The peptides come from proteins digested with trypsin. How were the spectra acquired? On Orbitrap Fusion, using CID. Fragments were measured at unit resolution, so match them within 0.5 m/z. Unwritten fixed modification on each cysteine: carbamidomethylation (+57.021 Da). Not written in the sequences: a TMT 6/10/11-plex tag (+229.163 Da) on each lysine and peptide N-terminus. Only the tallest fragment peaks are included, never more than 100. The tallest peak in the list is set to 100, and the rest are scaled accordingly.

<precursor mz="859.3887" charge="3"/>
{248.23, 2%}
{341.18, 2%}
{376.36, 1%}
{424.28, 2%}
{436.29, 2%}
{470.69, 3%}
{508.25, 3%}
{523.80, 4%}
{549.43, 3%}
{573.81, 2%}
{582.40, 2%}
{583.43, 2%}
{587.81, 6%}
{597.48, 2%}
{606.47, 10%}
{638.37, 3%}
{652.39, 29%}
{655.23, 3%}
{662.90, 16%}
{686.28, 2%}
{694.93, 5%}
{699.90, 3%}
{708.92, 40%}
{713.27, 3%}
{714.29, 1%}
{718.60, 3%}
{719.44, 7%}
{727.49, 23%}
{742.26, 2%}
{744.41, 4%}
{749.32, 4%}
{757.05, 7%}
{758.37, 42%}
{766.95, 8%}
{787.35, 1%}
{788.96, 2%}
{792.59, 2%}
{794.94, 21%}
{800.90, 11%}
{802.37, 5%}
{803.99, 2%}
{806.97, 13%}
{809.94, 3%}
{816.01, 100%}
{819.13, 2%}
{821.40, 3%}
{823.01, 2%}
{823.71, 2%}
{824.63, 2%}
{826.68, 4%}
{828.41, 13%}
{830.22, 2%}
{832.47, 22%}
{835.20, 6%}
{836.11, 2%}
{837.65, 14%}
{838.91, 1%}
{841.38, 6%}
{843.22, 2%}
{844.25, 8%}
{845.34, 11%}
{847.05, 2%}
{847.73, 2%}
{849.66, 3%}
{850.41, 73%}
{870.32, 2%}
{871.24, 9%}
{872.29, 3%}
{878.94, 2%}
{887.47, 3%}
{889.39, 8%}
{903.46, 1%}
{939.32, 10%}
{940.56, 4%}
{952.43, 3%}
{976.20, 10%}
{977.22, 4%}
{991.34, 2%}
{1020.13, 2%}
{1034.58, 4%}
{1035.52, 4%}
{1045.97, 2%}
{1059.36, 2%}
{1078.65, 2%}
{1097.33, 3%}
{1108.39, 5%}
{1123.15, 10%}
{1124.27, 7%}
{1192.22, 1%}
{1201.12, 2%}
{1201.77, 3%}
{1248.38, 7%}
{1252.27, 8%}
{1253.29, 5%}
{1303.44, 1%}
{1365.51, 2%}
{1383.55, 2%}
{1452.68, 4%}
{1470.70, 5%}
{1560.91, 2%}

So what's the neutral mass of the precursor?
With 1.00728 as the proton mass, (m/z − 1.00728) × 3 = 2575.144 Da.

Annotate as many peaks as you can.
508.25 y3; 655.23 y4; 802.37 y5; 889.39 y6; 976.20 y7; 1123.15 y8; 1252.27 y9; 871.24 b6; 1097.33 b8; 606.47 b9++; 662.90 b10++; 727.49 b11++; 800.90 b12++; 1108.39 b17++; 843.22 a6; 872.29 b6 13C; 977.22 y7 13C; 1124.27 y8 13C; 1253.29 y9 13C

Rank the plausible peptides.
GHSACEPENLEFSSFM[+15.9949]FWR (prob. 0.99)

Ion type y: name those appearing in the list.
y3, y4, y5, y6, y7, y8 and y9.

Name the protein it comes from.
RNA-binding protein NOB1 (NOB1, Q9ULX3), residues 143 to 161.

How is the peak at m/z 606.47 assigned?
Peak m/z 606.47 -> b9++: the first 9 residues (GHSACEPEN), charge 2+.

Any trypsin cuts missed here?
No, none.